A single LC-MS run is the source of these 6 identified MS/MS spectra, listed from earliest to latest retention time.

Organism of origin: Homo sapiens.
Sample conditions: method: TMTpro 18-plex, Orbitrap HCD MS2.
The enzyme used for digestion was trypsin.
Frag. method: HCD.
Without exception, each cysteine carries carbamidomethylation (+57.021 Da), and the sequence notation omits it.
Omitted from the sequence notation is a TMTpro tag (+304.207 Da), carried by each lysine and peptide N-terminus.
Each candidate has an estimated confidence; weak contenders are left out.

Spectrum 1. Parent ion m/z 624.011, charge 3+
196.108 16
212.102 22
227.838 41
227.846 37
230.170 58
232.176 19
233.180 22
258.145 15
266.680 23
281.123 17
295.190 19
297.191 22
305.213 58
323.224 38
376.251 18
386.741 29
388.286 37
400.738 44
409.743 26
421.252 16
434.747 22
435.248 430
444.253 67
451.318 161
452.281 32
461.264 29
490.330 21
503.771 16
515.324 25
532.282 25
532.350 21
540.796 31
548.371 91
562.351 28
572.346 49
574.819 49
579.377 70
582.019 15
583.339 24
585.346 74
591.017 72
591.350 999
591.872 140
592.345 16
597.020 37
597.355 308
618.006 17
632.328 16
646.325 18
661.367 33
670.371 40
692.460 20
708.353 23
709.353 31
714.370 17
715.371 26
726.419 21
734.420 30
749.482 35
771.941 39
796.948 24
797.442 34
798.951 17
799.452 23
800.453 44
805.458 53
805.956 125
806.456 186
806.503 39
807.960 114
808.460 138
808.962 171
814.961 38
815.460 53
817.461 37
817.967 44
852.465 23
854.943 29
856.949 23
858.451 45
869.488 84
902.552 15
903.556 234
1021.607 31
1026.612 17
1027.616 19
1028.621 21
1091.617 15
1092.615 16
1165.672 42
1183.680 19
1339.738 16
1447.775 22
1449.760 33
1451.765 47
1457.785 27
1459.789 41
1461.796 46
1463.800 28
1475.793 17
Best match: ARGPGGS[+79.9663]PGGLQK (prob. 0.99)
Peaks accounted for: [(591.350, "p-H3PO4+++"), (435.248, "b7-H3PO4++"), (903.556, "y6"), (451.318, "y1"), (869.488, "b7-H3PO4"), (579.377, "y2"), (305.213, "tag ion"), (572.346, "b3-NH3"), (400.738, "b6++"), (806.503, "y5"), (749.482, "y4"), (661.367, "b12-H3PO4++"), (452.281, "y6++"), (540.796, "b10-H3PO4++"), (562.351, "y2-NH3"), (515.324, "b2-NH3"), (266.680, "b2++"), (212.102, "internal GPG"), (726.419, "b5-NH3"), (532.350, "b2"), (692.460, "y3"), (295.190, "b3++"), (1183.680, "y10-H3PO4"), (376.251, "b1"), (646.325, "b11++"), (618.006, "p-H2O+++"), (592.345, "y10-H3PO4++"), (632.328, "y10-H2O++")]

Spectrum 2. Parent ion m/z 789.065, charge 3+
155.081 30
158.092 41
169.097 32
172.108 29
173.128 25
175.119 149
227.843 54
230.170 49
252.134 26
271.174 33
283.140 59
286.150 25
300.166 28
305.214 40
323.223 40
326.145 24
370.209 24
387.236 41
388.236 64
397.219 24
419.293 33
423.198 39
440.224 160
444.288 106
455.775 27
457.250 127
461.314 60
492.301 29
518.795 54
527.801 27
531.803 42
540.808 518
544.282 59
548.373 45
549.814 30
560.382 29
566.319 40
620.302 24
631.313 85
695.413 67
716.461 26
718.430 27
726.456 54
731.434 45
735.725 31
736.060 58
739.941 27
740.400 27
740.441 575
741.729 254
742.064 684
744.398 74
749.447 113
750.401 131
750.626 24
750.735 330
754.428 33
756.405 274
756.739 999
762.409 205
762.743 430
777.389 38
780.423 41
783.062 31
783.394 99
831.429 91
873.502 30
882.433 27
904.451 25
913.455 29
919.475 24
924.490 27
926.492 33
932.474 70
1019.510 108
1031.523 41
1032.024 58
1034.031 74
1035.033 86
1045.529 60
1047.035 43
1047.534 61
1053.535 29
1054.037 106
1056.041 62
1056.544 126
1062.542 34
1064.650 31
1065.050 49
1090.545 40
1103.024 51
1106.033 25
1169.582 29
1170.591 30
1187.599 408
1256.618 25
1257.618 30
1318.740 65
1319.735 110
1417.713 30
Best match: RPPGPTTS[+79.9663]PASTSLSSPGQR (prob. 0.95)
Peaks accounted for: [(540.808, "b8-H3PO4++"), (1187.599, "y12"), (756.405, "p-H3PO4+++"), (762.409, "b13-H3PO4++"), (440.224, "y4-NH3"), (175.119, "y1"), (457.250, "y4"), (1019.510, "y10"), (783.394, "p-NH3+++"), (831.429, "y8"), (631.313, "y6"), (744.398, "y7"), (932.474, "y9"), (695.413, "b4-NH3"), (461.314, "b1"), (544.282, "y5"), (283.140, "internal PGQ"), (158.092, "y1-NH3"), (1090.545, "y11"), (305.214, "tag ion"), (271.174, "b2-NH3++"), (783.062, "p-H2O+++"), (1257.618, "b9-H2O"), (1170.591, "y12-H2O 13C"), (1169.582, "y12-H2O"), (455.775, "b6++"), (252.134, "internal PPG"), (286.150, "y2-NH3"), (1256.618, "y13-H3PO4")]

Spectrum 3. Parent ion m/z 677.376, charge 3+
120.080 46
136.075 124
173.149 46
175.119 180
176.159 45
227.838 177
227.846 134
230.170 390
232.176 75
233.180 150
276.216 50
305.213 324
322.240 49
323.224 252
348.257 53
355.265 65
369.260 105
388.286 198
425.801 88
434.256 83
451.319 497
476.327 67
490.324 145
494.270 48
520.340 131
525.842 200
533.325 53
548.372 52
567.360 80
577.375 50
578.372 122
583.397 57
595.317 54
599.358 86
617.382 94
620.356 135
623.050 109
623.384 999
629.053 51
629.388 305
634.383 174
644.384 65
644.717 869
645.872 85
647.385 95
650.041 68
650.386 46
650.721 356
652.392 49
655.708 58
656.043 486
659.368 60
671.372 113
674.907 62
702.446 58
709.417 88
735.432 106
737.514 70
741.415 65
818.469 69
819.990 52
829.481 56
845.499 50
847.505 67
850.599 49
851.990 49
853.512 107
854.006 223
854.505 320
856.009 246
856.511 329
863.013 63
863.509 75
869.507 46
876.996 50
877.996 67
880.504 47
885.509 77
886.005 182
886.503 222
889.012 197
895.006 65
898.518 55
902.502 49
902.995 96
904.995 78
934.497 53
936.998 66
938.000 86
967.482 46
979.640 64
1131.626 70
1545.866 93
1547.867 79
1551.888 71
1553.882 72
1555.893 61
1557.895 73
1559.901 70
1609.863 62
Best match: KLEAM[+15.9949]TNS[+79.9663]K (prob. 0.90); or KLEAM[+15.9949]T[+79.9663]NSK (prob. 0.10)
Positional isomers that this scan does not fully resolve.
Peaks accounted for for the leading candidate: [(644.717, "p-H3PO4+++"), (451.319, "y1"), (656.043, "p-CH4SO+++"), (305.213, "tag ion"), (525.842, "b4++"), (634.383, "y3-H3PO4"), (490.324, "b3++"), (520.340, "y2-H3PO4"), (671.372, "p-H2O+++"), (735.432, "y4-H3PO4"), (369.260, "b1++"), (425.801, "b2++"), (599.358, "b5++"), (737.514, "b1"), (741.415, "b8-H3PO4++"), (979.640, "b3"), (850.599, "b2")]

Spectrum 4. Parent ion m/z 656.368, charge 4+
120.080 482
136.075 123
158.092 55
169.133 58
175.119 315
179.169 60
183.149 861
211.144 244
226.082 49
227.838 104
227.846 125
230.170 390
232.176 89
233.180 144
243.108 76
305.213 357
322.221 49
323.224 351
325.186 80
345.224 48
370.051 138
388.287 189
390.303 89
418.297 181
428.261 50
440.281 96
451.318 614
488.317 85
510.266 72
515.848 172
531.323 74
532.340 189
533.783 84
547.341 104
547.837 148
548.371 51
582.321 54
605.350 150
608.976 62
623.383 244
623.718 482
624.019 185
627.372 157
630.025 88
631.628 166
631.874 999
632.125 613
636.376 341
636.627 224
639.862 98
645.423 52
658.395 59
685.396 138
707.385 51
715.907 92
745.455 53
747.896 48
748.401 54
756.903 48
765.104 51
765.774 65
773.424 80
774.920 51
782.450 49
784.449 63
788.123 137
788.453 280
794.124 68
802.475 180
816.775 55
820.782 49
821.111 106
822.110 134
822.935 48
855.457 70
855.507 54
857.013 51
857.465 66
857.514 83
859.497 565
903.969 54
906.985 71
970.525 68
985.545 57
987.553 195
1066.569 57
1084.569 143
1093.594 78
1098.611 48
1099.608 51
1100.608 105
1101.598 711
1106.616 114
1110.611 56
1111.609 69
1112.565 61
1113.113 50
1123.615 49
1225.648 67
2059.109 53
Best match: LEKDDS[+79.9663]TDFKK (prob. 0.85); or LEKDDST[+79.9663]DFKK (prob. 0.10)
Positional isomers that this scan does not fully resolve.
Peaks accounted for for the leading candidate: [(631.874, "p-H3PO4++++"), (451.318, "y1"), (632.125, "p-H3PO4++++ 13C"), (120.080, "imm(F)"), (305.213, "tag ion"), (418.297, "b1"), (515.848, "y3++"), (605.350, "b5++"), (547.837, "b4++"), (547.341, "b2"), (639.862, "b6-H3PO4++"), (715.907, "y7-H3PO4++"), (390.303, "a1"), (773.424, "y8-H3PO4++"), (510.266, "y7+++"), (658.395, "y6-H3PO4++"), (748.401, "b8-H3PO4++ 13C"), (707.385, "y6++"), (747.896, "b8-H3PO4++")]

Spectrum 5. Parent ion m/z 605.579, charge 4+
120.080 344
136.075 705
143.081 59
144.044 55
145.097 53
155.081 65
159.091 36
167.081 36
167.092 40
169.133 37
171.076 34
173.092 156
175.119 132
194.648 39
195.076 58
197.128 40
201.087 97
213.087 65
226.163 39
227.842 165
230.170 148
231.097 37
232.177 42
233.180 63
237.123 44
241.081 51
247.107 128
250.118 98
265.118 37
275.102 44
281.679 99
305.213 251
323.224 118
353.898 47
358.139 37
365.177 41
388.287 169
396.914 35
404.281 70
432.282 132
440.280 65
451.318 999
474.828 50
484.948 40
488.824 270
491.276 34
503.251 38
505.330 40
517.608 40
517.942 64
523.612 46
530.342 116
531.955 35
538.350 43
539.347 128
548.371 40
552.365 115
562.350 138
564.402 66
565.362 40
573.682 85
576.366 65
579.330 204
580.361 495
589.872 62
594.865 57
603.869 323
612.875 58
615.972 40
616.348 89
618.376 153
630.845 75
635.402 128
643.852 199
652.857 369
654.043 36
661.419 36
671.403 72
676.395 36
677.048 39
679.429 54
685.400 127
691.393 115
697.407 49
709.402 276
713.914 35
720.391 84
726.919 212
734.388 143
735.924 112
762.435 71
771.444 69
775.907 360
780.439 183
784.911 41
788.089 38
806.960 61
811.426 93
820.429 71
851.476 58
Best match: KGS[+79.9663]ITEYTAAEEK (prob. 0.99)
Peaks accounted for: [(451.318, "y1"), (136.075, "imm(Y)"), (580.361, "y2"), (652.857, "b6++"), (775.907, "b8-H2O++"), (603.869, "b6-H3PO4++"), (709.402, "y3"), (488.824, "b4-H3PO4++"), (305.213, "tag ion"), (579.330, "b5-H2O++"), (643.852, "b6-H2O++"), (780.439, "y4"), (173.092, "internal TA"), (734.388, "b7++"), (562.350, "y2-H2O"), (432.282, "b3-H3PO4++"), (539.347, "b5-H3PO4++"), (247.107, "internal YT-H2O"), (685.400, "b7-H3PO4++"), (691.393, "y3-H2O"), (735.924, "b8-H3PO4++"), (281.679, "y2-H2O++"), (201.087, "internal AE"), (811.426, "b9-H2O++"), (762.435, "y4-H2O"), (820.429, "b9++"), (771.444, "b9-H3PO4++"), (155.081, "internal TA-H2O"), (213.087, "internal TE-H2O"), (806.960, "b10-H3PO4++"), (143.081, "internal AA"), (851.476, "y5"), (145.097, "internal TA-CO"), (237.123, "internal YT-CO"), (784.911, "b8++"), (226.163, "y1++"), (265.118, "internal YT"), (231.097, "internal TE")]

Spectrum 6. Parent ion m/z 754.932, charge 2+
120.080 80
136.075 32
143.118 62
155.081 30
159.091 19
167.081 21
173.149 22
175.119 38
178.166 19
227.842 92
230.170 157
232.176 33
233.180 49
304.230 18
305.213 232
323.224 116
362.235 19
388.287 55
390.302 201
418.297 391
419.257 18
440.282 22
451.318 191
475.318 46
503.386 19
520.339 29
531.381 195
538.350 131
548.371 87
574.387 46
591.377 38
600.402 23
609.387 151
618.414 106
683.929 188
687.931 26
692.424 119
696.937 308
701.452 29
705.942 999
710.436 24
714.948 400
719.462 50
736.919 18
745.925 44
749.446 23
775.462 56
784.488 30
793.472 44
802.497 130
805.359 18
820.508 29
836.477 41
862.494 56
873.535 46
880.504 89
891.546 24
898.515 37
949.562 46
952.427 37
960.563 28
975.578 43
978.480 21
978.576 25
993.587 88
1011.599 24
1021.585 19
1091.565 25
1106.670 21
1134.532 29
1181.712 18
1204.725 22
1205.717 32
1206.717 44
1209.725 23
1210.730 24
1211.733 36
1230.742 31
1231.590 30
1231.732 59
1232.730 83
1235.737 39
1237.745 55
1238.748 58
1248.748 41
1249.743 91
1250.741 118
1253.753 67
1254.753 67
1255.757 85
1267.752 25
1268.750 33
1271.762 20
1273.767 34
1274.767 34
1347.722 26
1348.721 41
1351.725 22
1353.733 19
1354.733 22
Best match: IISTT[+79.9663]ASK (prob. 0.90)
Peaks accounted for: [(705.942, "p-H3PO4++"), (418.297, "b1"), (305.213, "tag ion"), (390.302, "a1"), (531.381, "b2"), (451.318, "y1"), (609.387, "y3"), (538.350, "y2"), (802.497, "b5-H3PO4"), (692.424, "y4-H3PO4"), (618.414, "b3"), (880.504, "y6-H3PO4"), (993.587, "y7-H3PO4"), (719.462, "b4"), (873.535, "b6-H3PO4"), (793.472, "y5-H3PO4"), (745.925, "p-H2O++"), (591.377, "y3-H2O"), (520.339, "y2-H2O"), (701.452, "b4-H2O"), (960.563, "b7-H3PO4"), (1091.565, "y7"), (600.402, "b3-H2O"), (978.480, "y6"), (503.386, "a2")]